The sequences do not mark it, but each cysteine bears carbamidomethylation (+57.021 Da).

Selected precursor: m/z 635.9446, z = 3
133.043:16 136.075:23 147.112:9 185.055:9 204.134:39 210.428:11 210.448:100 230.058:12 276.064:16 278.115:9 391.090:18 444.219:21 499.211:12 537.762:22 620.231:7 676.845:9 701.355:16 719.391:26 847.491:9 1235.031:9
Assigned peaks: -
Proposed peptide: no confident match
Observed mass: 1904.812 Da

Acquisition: Sample organism: Plasmodium berghei anka. Experimental condition: strain: ANKA; extract: immunoprecipitation (on-bead digest). The mass spectrometer was Q Exactive HF.